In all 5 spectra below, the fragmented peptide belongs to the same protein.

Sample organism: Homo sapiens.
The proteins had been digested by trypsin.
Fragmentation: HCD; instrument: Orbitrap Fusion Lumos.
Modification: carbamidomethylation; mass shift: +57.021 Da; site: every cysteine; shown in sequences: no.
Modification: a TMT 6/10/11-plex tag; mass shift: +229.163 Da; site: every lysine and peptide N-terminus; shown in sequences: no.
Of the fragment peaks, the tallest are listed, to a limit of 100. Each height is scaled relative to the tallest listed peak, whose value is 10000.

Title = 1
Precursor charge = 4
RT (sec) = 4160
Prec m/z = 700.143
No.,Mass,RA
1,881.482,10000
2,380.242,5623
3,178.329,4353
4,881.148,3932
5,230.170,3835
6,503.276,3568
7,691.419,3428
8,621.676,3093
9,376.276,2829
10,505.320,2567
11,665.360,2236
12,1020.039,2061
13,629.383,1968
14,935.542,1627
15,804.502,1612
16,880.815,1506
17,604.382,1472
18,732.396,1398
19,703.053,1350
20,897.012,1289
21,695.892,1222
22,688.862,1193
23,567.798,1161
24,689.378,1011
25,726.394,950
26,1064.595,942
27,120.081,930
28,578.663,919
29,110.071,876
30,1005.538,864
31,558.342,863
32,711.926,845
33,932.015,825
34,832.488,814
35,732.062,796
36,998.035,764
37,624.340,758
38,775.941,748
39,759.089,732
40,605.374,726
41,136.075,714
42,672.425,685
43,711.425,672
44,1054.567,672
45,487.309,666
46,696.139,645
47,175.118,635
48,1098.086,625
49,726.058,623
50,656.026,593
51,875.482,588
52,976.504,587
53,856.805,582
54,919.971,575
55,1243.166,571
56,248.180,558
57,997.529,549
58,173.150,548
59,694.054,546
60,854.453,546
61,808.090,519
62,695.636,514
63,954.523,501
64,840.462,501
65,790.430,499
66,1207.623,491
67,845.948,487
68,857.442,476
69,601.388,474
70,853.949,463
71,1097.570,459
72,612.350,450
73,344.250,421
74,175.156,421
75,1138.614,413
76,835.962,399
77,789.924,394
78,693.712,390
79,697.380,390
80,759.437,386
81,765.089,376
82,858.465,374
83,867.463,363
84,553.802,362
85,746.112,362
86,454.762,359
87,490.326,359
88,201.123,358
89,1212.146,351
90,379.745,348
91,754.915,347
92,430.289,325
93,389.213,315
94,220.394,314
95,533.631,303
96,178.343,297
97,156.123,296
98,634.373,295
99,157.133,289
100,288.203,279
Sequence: KGDMDELEKEMLSVEK [secure]
Peak assignments: int(LS) at 201.123, intact tag at 230.170, y1 at 376.276, b3++ at 380.242, y2-H2O at 487.309, b5++ at 503.276, y2 at 505.320, b6++ at 567.798, b9+++ at 578.663, y3 at 604.382, b10+++ at 621.676, b7++ at 624.340, b11+++ at 665.360, b8++ at 688.862, y4 at 691.419, p-H2O++++ at 695.636, p-NH3++++ at 695.892, p-NH3++++ iso1 at 696.139, b12+++ at 703.053, y8++ at 711.425, y8++ iso1 at 711.926, b13+++ at 732.062, b13+++ iso1 at 732.396, b14+++ at 765.089, y9++ at 775.941, y5 at 804.502, b15+++ at 808.090, y10++ at 832.488, y11++ at 897.012, b10++ at 932.015, y6 at 935.542, y12++ at 954.523, b11++ at 997.529, b11++ iso1 at 998.035, b5 at 1005.538, y13++ at 1020.039, y7 at 1064.595, b14-NH3++ at 1138.614

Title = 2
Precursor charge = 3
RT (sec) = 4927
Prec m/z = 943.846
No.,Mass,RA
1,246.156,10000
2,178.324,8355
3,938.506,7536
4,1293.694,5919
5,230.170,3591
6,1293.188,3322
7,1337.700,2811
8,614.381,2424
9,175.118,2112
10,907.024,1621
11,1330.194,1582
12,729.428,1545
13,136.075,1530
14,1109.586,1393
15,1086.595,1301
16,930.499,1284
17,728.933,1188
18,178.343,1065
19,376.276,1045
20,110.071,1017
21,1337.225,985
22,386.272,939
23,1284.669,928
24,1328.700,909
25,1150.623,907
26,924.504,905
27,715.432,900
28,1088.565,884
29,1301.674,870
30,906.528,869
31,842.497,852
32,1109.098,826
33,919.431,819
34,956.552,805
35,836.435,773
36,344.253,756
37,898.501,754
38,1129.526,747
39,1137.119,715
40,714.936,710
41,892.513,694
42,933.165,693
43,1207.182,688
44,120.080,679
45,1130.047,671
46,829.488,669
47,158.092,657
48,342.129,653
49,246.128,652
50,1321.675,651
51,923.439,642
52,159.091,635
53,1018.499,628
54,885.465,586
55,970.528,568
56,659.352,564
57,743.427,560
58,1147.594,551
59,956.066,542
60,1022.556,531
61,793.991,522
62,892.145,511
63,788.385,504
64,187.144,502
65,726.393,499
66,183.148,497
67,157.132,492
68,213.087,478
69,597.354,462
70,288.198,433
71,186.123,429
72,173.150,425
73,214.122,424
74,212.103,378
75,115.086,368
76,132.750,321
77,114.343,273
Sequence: RIDEINKELNQVMEQLGDAR [secure]
Peak assignments: y1-NH3 at 158.092, y1 at 175.118, intact tag at 230.170, y2 at 246.156, b1 at 386.272, b3-NH3 at 597.354, b3 at 614.381, y6 at 659.352, a4 at 715.432, b4-NH3 at 726.393, b8++ at 728.933, b8++ iso1 at 729.428, b4 at 743.427, y7 at 788.385, b10++ at 842.497, b11++ at 906.528, b11++ iso1 at 907.024, y8 at 919.431, y14++ at 930.499, b12++ at 956.066, y9 at 1018.499, y10-NH3 at 1129.526

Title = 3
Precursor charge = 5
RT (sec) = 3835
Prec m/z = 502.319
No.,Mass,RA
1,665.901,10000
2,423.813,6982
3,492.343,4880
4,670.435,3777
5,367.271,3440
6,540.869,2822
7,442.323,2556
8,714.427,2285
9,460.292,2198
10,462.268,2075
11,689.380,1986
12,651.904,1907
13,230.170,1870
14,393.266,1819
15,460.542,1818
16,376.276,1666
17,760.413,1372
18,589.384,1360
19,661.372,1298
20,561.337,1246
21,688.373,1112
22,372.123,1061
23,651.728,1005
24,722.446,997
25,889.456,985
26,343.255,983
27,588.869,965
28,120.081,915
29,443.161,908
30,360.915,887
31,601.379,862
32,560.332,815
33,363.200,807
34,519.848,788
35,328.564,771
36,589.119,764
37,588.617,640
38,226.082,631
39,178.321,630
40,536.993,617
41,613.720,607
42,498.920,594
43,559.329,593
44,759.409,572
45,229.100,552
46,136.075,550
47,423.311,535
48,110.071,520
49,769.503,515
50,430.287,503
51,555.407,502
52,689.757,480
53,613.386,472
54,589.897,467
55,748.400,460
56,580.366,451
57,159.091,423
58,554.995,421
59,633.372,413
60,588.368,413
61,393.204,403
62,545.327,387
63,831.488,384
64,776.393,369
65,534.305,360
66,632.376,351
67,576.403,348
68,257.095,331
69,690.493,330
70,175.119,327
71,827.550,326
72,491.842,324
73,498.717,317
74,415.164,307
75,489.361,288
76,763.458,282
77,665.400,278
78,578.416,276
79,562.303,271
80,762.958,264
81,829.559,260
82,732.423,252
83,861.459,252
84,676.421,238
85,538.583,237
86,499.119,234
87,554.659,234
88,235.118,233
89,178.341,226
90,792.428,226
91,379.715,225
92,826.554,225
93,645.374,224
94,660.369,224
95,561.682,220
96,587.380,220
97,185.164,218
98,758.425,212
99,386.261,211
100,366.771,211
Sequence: LVIDVIRYEPPHIKK [secure]
Peak assignments: imm(H) at 110.071, imm(Y) at 136.075, intact tag at 230.170, int(PH) at 235.118, y4+++ at 328.564, b1 at 343.255, y5+++ at 360.915, y2++ at 367.271, y1 at 376.276, y6+++ at 393.266, y3++ at 423.813, b2 at 442.323, y4++ at 492.343, p-H2O^5 at 498.717, p-NH3^5 at 498.920, p-NH3^5 iso1 at 499.119, b7++ at 519.848, y5++ at 540.869, b12+++ at 554.659, b12+++ iso1 at 554.995, b3 at 555.407, int(IRYE) at 562.303, y10+++ at 580.366, b8++ at 601.379, y11+++ at 613.386, y11+++ iso1 at 613.720, y12+++ at 651.728, b9++ at 665.901, b4 at 670.435, b10++ at 714.427, y14+++ at 722.446, b11++ at 762.958, b11++ iso1 at 763.458, b5 at 769.503, b12++ at 831.488

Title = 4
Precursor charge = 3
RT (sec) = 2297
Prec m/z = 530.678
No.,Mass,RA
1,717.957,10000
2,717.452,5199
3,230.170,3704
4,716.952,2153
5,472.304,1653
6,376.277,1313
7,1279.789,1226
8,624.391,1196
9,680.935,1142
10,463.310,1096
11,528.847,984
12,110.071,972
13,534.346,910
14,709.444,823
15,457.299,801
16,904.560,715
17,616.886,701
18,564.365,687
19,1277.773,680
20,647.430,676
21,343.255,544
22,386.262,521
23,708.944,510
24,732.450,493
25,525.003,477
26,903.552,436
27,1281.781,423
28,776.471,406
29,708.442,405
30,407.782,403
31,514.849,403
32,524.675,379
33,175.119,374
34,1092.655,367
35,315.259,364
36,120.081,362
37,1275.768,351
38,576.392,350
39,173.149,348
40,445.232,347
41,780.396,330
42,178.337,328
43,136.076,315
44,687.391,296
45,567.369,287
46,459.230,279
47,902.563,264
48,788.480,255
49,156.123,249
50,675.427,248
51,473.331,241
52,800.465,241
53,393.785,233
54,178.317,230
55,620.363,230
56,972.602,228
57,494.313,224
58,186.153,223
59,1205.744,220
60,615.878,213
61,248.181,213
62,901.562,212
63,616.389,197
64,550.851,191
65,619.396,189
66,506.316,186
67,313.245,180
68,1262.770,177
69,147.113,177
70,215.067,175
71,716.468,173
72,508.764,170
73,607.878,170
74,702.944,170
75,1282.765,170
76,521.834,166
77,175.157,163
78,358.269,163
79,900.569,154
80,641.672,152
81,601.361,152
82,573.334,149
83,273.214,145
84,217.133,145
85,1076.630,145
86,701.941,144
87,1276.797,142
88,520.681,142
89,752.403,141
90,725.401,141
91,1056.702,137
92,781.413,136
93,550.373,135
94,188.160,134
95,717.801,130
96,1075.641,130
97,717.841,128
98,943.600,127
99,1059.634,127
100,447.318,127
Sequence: LNKELASK [secure]
Peak assignments: intact tag at 230.170, a1 at 315.259, b1 at 343.255, y1-H2O at 358.269, y1 at 376.277, b3++ at 407.782, b2 at 457.299, y2 at 463.310, b4++ at 472.304, p-H2O+++ at 524.675, p-NH3+++ at 525.003, b5++ at 528.847, y3 at 534.346, b6++ at 564.365, y6++ at 567.369, b7++ at 607.878, y7-NH3++ at 615.878, y7++ at 624.391, y4 at 647.430, y5 at 776.471, b4 at 943.600

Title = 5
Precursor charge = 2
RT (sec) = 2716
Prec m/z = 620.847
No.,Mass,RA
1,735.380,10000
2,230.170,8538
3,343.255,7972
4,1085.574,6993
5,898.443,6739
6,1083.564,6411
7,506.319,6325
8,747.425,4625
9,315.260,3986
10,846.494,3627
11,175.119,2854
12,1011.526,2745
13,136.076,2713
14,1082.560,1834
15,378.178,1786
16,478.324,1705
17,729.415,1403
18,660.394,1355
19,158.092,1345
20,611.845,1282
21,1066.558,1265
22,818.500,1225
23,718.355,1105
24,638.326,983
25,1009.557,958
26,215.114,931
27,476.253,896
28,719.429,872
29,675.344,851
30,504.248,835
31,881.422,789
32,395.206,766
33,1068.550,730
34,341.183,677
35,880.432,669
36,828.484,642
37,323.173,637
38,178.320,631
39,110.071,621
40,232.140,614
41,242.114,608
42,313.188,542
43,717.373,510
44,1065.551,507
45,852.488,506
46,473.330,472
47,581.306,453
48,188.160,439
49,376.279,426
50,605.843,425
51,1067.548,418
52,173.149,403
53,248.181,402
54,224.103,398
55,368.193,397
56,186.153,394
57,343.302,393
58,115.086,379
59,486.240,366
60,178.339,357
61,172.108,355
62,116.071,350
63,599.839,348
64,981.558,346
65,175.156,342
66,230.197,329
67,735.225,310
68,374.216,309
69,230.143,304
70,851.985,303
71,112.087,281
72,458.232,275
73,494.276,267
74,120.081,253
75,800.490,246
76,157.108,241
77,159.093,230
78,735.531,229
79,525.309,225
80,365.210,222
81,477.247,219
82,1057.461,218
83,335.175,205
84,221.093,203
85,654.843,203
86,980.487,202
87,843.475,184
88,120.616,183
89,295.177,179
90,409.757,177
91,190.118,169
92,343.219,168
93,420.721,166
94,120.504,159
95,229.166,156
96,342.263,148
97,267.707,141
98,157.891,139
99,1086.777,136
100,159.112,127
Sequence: LYPGSVYGR [secure]
Peak assignments: imm(R-NH3) at 112.087, imm(Y) at 136.076, y1-H2O at 157.108, y1-NH3 at 158.092, y1 at 175.119, y2-NH3 at 215.114, int(YG) at 221.093, int(PGS-H2O) at 224.103, intact tag at 230.170, y2 at 232.140, int(PGS) at 242.114, a1 at 315.260, int(PGSV) at 341.183, b1 at 343.255, y7++ at 368.193, y3-NH3 at 378.178, y3 at 395.206, y4-NH3 at 477.247, a2 at 478.324, y4 at 494.276, int(PGSVY) at 504.248, b2 at 506.319, y5 at 581.306, p-H2O++ at 611.845, y6 at 638.326, b4 at 660.394, y7-H2O at 717.373, y7-NH3 at 718.355, a5 at 719.429, b5-H2O at 729.415, y7 at 735.380, b5 at 747.425, a6 at 818.500, b6-H2O at 828.484, b6 at 846.494, y8-H2O at 880.432, y8-NH3 at 881.422, y8 at 898.443, a7 at 981.558, b7 at 1009.557

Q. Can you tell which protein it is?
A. Structural maintenance of chromosomes protein 1A (SMC1A, Q14683).

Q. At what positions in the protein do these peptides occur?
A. LNKELASK (238-245), KGDMDELEKEMLSVEK (330-345), RIDEINKELNQVMEQLGDAR (469-488), LYPGSVYGR (510-518), LVIDVIRYEPPHIKK (593-607).

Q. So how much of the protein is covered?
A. 68 of 1233 residues covered (6%).